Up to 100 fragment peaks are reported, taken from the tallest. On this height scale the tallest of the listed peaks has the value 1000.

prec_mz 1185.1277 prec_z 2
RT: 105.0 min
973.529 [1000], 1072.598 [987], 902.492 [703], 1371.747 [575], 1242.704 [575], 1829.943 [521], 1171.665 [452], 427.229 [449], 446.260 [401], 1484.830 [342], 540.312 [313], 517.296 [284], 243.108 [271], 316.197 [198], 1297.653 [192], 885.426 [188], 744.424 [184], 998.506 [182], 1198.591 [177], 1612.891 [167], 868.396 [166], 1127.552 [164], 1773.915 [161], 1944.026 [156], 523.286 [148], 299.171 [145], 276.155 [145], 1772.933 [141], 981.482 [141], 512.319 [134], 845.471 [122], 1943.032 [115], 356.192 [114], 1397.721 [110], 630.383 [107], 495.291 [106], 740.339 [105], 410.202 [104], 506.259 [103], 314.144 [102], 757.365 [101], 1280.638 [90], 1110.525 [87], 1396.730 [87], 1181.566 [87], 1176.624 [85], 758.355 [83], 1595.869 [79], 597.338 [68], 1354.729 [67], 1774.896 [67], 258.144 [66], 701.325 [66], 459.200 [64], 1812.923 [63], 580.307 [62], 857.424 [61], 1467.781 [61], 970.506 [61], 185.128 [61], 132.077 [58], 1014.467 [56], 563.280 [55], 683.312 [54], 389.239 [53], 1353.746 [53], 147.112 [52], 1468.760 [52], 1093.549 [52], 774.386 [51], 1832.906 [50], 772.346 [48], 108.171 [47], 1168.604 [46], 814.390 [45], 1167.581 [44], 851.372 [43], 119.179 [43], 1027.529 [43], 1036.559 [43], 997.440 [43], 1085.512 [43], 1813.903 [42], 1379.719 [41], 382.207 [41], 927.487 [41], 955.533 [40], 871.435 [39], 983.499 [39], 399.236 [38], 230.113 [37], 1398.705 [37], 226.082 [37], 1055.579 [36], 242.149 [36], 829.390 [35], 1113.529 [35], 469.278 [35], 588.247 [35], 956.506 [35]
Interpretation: LANQLGC(+57.02)QLEAVVAGTNLAGIEK
ID confidence: confident, 99%
Modifications: carbamidomethylation on C7
Precursor error: -0.5 ppm
Intensity explained: 83%
Backbone bonds with an ion: 21 of 22
Precursor neutral mass: 2368.241 Da
Order not shown by the fragments: L1-A2
Interpreted peaks: 147.112 [y1], 276.155 [y2], 389.239 [y3], 446.260 [y4], 517.296 [y5], 630.383 [y6], 744.424 [y7], 845.471 [y8], 902.492 [y9], 973.529 [y10], 1072.598 [y11], 1171.665 [y12], 1242.704 [y13], 1371.747 [y14], 1484.830 [y15], 1612.891 [y16], 1772.933 [y17], 1829.943 [y18], 1943.032 [y19], 185.128 [b2], 299.171 [b3], 427.229 [b4], 540.312 [b5], 597.338 [b6], 757.365 [b7], 885.426 [b8], 998.506 [b9], 1127.552 [b10], 1198.591 [b11], 1297.653 [b12], 1396.730 [b13], 258.144 [y2-18], 956.506 [y10-17], 1055.579 [y11-17], 1353.746 [y14-18], 1354.729 [y14-17], 1595.869 [y16-17], 1812.923 [y18-17], 1027.529 [y20-17(2+)], 410.202 [b4-17], 523.286 [b5-17], 580.307 [b6-17], 740.339 [b7-17], 868.396 [b8-17], 981.482 [b9-17], 1110.525 [b10-17], 1181.566 [b11-17], 1280.638 [b12-17], 399.236 [a4], 512.319 [a5], 857.424 [a8], 1176.624 [parent-17(2+)], 230.113 [internal-AGT], 242.149 [internal-QL], 243.108 [internal-NQ], 314.144 [internal-ANQ], 356.192 [internal-NQL], 459.200 [internal-QLGC(+57.02)], 1944.026 [y19 M+1]

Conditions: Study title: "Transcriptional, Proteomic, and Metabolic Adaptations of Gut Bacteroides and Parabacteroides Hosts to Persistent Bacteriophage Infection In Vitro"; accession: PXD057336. Enzyme used for proteolysis: trypsin. Precursors were fragmented using HCD; instrument: Orbitrap Exploris 480.